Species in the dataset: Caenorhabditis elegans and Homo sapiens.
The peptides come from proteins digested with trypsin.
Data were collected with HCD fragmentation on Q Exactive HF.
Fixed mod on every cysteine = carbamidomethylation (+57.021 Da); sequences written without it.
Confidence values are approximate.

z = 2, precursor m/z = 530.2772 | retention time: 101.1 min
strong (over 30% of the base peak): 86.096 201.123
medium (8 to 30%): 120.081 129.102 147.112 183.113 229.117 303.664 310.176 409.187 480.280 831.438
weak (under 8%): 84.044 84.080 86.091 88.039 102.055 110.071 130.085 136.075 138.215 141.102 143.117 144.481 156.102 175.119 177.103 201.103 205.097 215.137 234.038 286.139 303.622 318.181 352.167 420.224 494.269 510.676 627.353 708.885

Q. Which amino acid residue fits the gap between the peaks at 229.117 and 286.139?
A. The two peaks differ by 57.022; this matches glycine (G), residue mass 57.021.

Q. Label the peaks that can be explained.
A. y1 +K = 147.11, y2 +Y = 310.18, y4 +GI = 480.28, y5 +F = 627.35, y7 +GF = 831.44, b2 +DL = 229.12, b3 +G = 286.14, y1-H2O = 129.10, y1-NH3 = 130.09, a1 = 88.04, a2 = 201.12, int(GF-CO) = 177.10, int(GF) = 205.10, int(LGF) = 318.18, int(GFF) = 352.17, int(GFFG) = 409.19, imm K-NH3 = 84.08, imm L/I = 86.10, imm F = 120.08, imm Y = 136.08

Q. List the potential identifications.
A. DLGFFGIYK 0.99

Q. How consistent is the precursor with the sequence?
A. Taking 530.2791 as the calculated m/z, the error equals -3.6 ppm.

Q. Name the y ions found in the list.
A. y1, y2, y4, y5 and y7.

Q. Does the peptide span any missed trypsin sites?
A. None were missed.